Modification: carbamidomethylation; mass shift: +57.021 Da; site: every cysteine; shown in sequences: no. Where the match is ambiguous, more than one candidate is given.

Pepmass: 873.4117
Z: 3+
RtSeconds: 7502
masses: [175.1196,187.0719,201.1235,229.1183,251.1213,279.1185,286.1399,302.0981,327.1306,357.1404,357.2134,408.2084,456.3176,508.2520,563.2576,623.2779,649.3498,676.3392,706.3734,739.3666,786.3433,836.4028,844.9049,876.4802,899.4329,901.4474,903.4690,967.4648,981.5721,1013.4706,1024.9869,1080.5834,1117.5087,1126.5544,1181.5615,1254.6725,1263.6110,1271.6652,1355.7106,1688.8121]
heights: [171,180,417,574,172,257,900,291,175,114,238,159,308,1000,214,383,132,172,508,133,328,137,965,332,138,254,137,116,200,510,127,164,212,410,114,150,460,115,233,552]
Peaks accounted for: y1 +R at 175.12; y4 +GFE at 508.25; y5 +D at 623.28; y6 +Y at 786.34; y7 +I at 899.43; y8 +N at 1013.47; y9 +L at 1126.55; y10 +H at 1263.61; y14 at 1688.81; y14++ at 844.90; y15++ +L at 901.45; y19++ at 1117.51; b2 +VE at 229.12; b3 +G at 286.14; a2 at 201.12; int. EG at 187.07; int. GED at 302.10; int. PDN at 327.13; int. PDNVH at 563.26; int. PDNVHL at 676.34
Suggested sequence: VEGVGEDMLPDNVHLNIYDGFER (prob. 0.99)
Modified residues: none | Chemical formula: C114H172N30O39S | Theoretical neutral mass: 2617.2119 Da | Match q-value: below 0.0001 | Protein: Cystathionine beta-synthase (Bd3796, Q6MGX3) | Residues: 230-252 | Species: Bdellovibrio bacteriovorus | Neutral mass: 2617.213 Da | Order not shown by the fragments: V1-E2, G5-M8, P10-V13, G20-E22

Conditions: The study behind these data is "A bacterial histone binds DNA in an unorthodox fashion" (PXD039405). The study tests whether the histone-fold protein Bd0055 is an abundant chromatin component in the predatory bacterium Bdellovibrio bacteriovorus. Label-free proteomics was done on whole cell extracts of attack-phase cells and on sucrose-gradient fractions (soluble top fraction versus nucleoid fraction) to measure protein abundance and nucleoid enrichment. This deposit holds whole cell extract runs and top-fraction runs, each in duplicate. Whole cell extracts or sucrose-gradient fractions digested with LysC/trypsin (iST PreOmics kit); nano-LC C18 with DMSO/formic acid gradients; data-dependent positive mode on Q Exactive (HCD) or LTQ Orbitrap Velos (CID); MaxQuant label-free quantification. Conditions of this sample: organism: Bdellovibrio bacteriovorus; material: cells; extract: whole cell extract; method: Q Exactive, HCD, 120 min gradient. Digestion: trypsin. Fragmentation by HCD.